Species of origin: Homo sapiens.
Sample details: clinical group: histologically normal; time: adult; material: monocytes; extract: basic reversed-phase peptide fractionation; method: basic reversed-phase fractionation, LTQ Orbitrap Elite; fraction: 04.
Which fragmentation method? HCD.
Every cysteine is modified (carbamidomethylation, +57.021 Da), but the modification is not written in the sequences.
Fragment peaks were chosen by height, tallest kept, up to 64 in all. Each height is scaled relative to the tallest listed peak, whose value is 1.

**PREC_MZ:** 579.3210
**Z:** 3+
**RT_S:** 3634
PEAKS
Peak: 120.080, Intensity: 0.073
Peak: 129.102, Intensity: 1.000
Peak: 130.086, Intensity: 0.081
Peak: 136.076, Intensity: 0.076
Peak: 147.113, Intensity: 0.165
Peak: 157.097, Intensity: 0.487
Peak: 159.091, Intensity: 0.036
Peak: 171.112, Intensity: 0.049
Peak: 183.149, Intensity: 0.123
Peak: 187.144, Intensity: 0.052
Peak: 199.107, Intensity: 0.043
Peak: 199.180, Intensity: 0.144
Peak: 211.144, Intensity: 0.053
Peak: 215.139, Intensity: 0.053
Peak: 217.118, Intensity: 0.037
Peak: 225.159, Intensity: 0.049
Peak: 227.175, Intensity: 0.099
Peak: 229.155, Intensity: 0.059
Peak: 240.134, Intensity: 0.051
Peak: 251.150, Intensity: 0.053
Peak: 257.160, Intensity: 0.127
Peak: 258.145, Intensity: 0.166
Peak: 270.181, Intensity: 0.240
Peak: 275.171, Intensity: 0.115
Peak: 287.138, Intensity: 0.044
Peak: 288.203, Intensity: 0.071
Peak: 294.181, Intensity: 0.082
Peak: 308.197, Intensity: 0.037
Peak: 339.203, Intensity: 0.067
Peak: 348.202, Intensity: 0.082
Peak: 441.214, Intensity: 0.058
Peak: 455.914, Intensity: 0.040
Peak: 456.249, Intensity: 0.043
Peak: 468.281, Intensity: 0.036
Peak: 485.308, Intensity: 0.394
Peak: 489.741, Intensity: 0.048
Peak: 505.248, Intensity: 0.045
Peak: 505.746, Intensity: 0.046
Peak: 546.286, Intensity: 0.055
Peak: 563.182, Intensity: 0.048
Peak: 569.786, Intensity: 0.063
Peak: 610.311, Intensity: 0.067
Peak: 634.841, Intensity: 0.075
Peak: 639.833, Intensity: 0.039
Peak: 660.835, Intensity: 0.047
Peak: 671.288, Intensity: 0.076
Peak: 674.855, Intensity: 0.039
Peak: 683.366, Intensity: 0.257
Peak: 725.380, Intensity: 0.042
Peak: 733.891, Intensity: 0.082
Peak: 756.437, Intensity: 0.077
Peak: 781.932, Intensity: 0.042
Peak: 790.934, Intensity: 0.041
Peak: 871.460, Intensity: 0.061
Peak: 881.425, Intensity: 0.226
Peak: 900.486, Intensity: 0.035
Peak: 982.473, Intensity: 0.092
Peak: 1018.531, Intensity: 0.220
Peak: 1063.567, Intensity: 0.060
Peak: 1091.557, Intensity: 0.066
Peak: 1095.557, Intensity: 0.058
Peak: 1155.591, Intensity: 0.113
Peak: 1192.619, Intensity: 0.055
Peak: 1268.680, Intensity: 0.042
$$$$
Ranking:
1) (carb)-ILTPLHFDRDPLQK (firm)
Molecular formula: C79H126N22O22
Monoisotopic mass: 1734.9417 Da
Error: -0.3 ppm
Explained intensity: 70%
Bonds covered: 12 of 13
Protein match: GMP synthase [glutamine-hydrolyzing] (GMPS, P49915)
Species: Homo sapiens
Precursor neutral mass: 1734.941 Da
Fragment ions:
- F immonium, 120.080
- a1, 129.102
- y1-NH3, 130.086
- y1, 147.113
- b1, 157.097
- int TP-CO, 171.112
- int PL-CO, 183.149
- int LT-CO, 187.144
- int TP, 199.107
- int PL, 211.144
- int LT, 215.139
- int LH, 251.150
- y2-H2O, 257.160
- y2-NH3, 258.145
- b2, 270.181
- y2, 275.171
- int PLQ, 339.203
- int PLH, 348.202
- y11 3+, 455.914
- y11 3+ M+1, 456.249
- b4, 468.281
- y4, 485.308
- y9-NH3 2+, 569.786
- y10 2+, 634.841
- b11 2+, 674.855
- y11 2+, 683.366
- y12-NH3 2+, 725.380
- y12 2+, 733.891
- y6, 756.437
- y7, 871.460
- y8, 1018.531
- y9, 1155.591
- y10, 1268.680